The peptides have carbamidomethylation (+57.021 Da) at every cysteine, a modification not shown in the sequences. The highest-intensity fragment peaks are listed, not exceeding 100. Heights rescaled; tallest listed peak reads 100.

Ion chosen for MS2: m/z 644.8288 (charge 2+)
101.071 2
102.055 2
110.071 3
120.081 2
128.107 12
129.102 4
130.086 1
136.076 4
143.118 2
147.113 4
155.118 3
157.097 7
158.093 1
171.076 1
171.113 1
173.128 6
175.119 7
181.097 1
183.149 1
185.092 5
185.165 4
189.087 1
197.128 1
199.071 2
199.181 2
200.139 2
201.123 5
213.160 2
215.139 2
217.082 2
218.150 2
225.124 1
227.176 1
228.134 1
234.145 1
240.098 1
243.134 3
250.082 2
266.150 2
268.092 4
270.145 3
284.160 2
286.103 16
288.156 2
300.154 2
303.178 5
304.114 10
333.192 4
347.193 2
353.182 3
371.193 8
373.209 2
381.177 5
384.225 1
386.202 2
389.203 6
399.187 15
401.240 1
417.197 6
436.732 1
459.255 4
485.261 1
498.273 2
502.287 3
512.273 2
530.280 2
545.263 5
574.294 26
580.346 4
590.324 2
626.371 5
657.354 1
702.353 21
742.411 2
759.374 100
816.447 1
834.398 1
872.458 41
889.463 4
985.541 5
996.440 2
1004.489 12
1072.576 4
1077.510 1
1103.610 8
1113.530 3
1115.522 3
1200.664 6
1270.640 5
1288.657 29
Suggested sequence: ESSLLGGAPSNTR - near certain, 99%
Error: +0.9 ppm; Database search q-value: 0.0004; Observed mass: 1287.643 Da
Peak assignments:
102.055  a1+
143.118  LG-CO internal
157.097  PS-CO internal
158.093  y1-NH3+
171.113  LG internal
173.128  SL-CO internal
175.119  y1+
185.092  PS internal
189.087  a2+
199.071  b2-H2O+
199.181  LL-CO internal
201.123  SL internal
217.082  b2+
227.176  LL internal
228.134  LGG internal
270.145  SSL-H2O internal
286.103  b3-H2O+
288.156  SSL internal
304.114  b3+
389.203  a4+
399.187  b4-H2O+
401.240  SSLL internal
417.197  b4+
436.732  y9++
502.287  a5+
512.273  b5-H2O+
530.280  b5+
574.294  y5+
702.353  y7+
759.374  y8+
872.458  y9+
985.541  y10+
1072.576  y11+

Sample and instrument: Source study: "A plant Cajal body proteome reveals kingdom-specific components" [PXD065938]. The specimen is from Nicotiana benthamiana. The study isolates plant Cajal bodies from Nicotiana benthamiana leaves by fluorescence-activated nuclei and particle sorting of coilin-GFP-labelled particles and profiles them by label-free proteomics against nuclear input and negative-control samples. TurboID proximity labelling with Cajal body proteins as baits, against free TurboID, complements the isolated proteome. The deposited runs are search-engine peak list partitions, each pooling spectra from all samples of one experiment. Conditions of this sample: material: leaf nuclear fractions and isolated Cajal bodies; extract: fluorescence-activated sorted nuclei and particles, crosslink reversed; method: label-free, Orbitrap Exploris 480, top20 HCD; pooled peak list. The digest was prepared with trypsin. Fragment m/z values are singly charged equivalents where a charge could be assigned, and as recorded otherwise.